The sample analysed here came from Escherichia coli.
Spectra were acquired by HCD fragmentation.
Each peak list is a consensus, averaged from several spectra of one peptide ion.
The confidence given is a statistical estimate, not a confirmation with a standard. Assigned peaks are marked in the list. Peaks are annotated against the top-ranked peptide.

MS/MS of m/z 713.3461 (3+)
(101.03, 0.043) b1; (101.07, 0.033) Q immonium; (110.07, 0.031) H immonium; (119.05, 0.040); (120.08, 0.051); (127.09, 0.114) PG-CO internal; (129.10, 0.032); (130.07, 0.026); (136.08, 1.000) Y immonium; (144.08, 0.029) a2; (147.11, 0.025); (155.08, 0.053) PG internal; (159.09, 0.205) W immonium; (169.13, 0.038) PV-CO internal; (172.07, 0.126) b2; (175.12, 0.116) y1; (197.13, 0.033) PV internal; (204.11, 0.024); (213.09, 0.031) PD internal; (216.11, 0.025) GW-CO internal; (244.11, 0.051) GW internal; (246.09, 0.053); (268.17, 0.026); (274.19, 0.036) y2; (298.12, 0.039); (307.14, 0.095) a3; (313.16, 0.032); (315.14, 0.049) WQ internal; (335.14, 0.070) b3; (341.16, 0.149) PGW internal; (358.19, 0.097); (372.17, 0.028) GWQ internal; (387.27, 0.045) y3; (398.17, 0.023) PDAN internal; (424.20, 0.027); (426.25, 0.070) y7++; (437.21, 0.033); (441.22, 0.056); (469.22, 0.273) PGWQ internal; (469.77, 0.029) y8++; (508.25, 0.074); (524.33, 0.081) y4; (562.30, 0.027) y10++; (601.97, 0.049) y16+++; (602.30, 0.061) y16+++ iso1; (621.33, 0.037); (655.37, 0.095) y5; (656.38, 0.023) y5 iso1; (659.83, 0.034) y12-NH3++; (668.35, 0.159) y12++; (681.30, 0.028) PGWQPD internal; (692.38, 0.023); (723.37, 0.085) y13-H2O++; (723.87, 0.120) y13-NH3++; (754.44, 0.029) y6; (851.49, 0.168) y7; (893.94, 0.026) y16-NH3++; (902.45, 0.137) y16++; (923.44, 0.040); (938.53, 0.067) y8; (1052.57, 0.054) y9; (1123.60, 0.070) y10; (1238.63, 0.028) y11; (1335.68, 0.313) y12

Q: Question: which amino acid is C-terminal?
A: Arginine, i.e. R.

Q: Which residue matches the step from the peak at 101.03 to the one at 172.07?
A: The gap equals 71.04 and corresponds to alanine (A), which has a residue mass of 71.04.

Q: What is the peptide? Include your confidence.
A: (+43.01)-GAYPGWQPDANSPVMHLVR (confidence 99%)